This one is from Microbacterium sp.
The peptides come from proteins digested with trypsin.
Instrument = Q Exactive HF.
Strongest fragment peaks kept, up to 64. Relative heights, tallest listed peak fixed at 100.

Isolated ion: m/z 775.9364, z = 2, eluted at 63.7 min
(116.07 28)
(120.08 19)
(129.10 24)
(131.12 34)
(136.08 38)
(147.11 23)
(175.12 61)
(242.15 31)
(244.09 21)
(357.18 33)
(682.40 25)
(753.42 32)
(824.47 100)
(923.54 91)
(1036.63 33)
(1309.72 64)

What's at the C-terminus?
R, that is, arginine.

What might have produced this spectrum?
IQDSALVAAAVLSHR
Certainty: confident
Alternatives: none

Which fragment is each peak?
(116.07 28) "n/a"
(120.08 19) "n/a"
(129.10 24) "n/a"
(131.12 34) "n/a"
(136.08 38) "n/a"
(147.11 23) "n/a"
(175.12 61) "y1"
(242.15 31) "b2"
(244.09 21) "QD internal"
(357.18 33) "b3"
(682.40 25) "y6"
(753.42 32) "n/a"
(824.47 100) "y8"
(923.54 91) "y9"
(1036.63 33) "y10"
(1309.72 64) "y13"